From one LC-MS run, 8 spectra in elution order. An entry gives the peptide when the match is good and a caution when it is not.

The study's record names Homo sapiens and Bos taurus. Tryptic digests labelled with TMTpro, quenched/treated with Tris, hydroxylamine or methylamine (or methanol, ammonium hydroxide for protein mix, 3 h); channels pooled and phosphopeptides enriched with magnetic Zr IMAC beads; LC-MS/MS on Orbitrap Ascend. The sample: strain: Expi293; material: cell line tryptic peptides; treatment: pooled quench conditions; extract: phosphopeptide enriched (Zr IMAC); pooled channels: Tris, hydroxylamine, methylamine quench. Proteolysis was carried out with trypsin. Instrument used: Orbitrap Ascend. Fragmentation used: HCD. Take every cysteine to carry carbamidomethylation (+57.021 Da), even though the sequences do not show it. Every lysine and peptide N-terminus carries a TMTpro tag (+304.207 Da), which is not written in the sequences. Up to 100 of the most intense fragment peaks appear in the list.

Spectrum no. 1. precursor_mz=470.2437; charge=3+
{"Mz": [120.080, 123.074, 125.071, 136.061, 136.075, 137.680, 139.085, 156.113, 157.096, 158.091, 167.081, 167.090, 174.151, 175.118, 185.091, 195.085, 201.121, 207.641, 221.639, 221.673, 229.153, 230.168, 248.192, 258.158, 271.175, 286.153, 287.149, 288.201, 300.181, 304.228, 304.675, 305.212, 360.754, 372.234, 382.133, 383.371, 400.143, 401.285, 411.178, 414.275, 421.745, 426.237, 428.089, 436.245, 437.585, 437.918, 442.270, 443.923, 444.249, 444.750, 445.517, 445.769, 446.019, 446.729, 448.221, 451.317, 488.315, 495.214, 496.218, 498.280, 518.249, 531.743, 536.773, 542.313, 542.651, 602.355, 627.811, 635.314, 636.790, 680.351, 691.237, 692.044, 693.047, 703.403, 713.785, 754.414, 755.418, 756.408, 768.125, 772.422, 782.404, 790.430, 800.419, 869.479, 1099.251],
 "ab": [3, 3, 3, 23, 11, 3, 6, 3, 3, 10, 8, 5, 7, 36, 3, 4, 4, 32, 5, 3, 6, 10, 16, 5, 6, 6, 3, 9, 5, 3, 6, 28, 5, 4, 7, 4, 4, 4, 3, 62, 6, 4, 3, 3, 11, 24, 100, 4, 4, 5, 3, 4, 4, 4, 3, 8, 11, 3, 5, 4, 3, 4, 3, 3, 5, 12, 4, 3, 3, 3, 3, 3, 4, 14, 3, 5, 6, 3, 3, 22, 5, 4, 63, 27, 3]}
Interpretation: HPS(+79.97)TNSLLR
Confidence: very strong
Close rivals: none in contention
Modifications: phosphorylation on S3 | Share of listed intensity explained: 46% | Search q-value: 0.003
Labelled peaks: y1-NH3 (158.091) | y1 (175.118) | internal SL (201.121) | b1^2+ (221.639) | y2-NH3 (271.175) | y2 (288.201) | b3-H3PO4^2+ (304.675) | intact tag (305.212) | y3 (401.285) | a1 (414.275) | precursor-H3PO4^3+ (437.585) | b1 (442.270) | y4 (488.315) | y5 (602.355) | y6 (703.403) | y7-H3PO4 (772.422) | y8-H3PO4 (869.479)

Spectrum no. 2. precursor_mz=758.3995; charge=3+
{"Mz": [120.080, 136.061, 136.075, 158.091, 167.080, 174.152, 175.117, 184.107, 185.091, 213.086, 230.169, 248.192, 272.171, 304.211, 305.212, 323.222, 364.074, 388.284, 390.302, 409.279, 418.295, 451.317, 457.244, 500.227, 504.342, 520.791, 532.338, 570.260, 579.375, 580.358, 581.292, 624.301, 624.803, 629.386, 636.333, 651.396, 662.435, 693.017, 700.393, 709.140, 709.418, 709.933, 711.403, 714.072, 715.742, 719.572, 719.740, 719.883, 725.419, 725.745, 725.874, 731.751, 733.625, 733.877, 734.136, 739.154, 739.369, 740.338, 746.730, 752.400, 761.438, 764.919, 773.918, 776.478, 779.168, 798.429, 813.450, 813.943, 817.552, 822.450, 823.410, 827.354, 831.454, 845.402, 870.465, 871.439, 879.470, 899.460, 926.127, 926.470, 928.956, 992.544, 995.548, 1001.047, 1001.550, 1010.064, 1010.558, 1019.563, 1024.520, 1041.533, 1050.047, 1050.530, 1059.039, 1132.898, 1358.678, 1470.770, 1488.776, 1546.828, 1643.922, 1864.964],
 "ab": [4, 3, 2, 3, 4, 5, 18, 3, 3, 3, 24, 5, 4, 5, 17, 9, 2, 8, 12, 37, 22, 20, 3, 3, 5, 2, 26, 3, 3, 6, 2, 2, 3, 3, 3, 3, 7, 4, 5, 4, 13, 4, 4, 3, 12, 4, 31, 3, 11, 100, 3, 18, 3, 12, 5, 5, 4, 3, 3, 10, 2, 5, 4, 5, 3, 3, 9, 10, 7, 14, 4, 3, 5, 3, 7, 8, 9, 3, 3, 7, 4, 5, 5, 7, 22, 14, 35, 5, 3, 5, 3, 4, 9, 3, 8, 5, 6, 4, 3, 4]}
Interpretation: none found

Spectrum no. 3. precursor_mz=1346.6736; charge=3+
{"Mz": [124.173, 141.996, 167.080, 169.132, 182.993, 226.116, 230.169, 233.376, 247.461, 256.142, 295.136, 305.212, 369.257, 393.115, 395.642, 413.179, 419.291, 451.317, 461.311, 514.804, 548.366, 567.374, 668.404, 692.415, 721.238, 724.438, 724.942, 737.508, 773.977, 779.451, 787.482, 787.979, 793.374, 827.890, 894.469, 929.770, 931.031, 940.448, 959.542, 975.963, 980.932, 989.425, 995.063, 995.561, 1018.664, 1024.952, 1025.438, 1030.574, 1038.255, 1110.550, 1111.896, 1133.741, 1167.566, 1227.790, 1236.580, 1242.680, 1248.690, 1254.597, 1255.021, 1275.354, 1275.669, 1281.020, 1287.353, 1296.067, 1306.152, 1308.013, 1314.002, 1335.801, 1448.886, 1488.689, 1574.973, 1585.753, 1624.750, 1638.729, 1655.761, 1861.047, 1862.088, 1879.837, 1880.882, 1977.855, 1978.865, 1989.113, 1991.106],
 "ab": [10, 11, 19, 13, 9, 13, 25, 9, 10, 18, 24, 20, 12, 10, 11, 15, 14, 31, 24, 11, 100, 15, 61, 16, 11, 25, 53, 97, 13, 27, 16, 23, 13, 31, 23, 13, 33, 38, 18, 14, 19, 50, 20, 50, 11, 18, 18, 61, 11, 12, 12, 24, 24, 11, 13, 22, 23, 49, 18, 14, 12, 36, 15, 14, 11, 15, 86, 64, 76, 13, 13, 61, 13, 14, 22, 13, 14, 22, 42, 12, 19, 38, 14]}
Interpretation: no confident match

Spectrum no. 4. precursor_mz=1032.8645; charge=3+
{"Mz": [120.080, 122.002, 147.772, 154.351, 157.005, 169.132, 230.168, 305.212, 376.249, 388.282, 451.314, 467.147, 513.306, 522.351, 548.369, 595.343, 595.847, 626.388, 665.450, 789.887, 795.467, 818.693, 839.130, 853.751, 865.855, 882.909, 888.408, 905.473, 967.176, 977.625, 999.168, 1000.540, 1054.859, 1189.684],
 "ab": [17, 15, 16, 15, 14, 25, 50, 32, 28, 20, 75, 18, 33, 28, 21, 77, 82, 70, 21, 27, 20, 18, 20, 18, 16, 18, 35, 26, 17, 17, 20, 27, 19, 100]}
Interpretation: unidentified

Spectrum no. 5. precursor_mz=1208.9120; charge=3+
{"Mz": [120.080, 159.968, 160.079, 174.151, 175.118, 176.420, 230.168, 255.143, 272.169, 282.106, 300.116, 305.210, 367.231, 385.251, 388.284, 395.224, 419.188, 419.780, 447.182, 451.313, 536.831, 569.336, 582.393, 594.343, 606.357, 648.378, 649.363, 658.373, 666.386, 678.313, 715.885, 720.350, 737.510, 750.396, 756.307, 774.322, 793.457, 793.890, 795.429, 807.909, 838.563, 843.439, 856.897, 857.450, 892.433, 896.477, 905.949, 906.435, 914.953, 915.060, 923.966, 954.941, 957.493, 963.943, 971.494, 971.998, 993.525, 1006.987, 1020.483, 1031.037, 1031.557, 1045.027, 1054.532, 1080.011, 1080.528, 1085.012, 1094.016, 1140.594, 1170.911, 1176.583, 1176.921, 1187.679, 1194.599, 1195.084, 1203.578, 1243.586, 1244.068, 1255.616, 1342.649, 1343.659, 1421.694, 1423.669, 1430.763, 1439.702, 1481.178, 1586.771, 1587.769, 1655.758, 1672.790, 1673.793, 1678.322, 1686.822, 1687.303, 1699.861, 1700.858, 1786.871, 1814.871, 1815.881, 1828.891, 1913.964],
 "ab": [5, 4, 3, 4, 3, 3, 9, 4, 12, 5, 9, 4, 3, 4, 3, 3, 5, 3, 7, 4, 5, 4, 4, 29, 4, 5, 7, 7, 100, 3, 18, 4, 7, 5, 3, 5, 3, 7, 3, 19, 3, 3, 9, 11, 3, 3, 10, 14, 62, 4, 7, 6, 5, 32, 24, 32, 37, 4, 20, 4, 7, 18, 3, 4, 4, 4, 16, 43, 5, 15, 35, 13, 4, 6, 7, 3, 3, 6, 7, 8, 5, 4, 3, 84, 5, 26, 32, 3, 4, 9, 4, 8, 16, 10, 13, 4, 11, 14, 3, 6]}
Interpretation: unidentified

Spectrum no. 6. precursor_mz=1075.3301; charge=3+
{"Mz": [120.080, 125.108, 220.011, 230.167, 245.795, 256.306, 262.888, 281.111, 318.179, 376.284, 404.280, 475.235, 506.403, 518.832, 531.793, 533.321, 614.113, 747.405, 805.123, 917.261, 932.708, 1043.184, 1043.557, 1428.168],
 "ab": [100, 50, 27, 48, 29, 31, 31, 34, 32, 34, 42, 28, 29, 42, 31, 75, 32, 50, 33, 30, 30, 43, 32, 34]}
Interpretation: unassigned

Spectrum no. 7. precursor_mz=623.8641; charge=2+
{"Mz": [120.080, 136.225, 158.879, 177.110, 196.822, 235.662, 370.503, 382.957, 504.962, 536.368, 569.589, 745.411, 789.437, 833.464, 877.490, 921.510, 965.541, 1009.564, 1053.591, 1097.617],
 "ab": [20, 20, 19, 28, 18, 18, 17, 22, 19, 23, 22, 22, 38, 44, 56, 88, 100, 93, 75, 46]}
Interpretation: unassigned

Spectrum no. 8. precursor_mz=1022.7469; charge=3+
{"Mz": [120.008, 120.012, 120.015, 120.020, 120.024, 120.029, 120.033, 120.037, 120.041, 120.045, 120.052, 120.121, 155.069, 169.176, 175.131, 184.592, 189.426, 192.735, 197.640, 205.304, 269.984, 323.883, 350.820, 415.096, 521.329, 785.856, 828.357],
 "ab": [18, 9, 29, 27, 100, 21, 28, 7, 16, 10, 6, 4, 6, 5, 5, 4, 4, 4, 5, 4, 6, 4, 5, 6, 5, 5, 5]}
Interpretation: unidentified